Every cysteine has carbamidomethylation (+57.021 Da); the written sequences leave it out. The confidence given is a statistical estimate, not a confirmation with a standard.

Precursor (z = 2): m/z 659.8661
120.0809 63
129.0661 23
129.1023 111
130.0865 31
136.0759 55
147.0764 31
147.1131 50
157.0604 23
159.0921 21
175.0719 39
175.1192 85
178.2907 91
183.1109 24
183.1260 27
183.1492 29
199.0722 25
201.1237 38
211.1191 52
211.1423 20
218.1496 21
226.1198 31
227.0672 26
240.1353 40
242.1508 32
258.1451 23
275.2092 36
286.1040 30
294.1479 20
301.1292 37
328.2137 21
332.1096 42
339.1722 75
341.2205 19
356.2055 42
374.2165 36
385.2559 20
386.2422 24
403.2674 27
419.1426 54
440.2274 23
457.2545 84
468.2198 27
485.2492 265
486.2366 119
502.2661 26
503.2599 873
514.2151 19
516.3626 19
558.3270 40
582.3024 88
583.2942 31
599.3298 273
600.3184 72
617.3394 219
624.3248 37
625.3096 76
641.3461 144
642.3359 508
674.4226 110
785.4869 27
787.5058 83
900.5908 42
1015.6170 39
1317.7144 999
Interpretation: SSEDLLSALQKK
Est. probability: 90%
Could also be: n/a
Chemical formula: C56H99N15O21
Precursor mass error: +2.8 ppm
Share of listed intensity explained: 13%
Cleavages seen: 8 of 11
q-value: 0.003
Taxon: Mus musculus
Observed mass: 1317.718 Da
Labelled peaks:
  129.1023 y1-H2O
  674.4226 y6
  787.5058 y7
  419.1426 b4
  147.1131 y1
  900.5908 y8
  1015.6170 y9
  175.0719 b2
  275.2092 y2
  130.0865 y1-NH3
  147.0764 a2
  286.1040 b3-H2O
  403.2674 y3
  386.2422 y3-NH3
  157.0604 b2-H2O
  385.2559 y7-H2O(2+)
  514.2151 b5-H2O

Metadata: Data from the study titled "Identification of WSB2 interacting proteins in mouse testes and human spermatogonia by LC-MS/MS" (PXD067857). The study's record names Homo sapiens and Mus musculus. Sample conditions: material: testis lysate; treatment: control IgG pull-down. The protease used was trypsin. Instrument: Orbitrap Fusion Lumos. Where isotope peaks gave a fragment's charge, it was converted to its singly charged m/z.